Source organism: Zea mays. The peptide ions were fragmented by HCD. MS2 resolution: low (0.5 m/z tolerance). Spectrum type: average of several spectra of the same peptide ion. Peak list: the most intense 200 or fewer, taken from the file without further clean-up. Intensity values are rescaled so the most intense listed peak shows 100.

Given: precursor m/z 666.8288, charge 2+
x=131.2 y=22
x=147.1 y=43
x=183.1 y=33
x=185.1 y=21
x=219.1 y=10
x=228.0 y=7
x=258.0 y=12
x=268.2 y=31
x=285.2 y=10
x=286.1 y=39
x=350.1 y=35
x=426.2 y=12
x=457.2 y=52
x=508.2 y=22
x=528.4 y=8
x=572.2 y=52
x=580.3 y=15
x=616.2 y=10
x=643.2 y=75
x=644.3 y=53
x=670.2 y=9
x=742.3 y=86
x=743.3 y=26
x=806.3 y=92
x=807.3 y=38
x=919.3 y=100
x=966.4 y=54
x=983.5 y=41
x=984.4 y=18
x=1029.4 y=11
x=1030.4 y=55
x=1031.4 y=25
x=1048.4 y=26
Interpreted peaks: 147.1 y(1) +K, 457.2 y(3) +YM[+15.9949], 572.2 y(4) +D, 643.2 y(5) +A, 806.3 y(6) +Y, 919.3 y(7) +L, 616.2 y(10)++ +AIQ, 286.1 b(3) +TAI, 1029.4 y(8)-H2O, 268.2 b(3)-H2O, 258.0 a(3), 807.3 y(6) isotope
Interpretation: TAIQLYADYM[+15.9949]K - secure
Formula: C60H93N13O19S
Theoretical neutral mass: 1331.6431 Da
Matched intensity: 49%
Bonds covered: 8 of 10
Protein match: Beta-amylase (BMY1, P55005)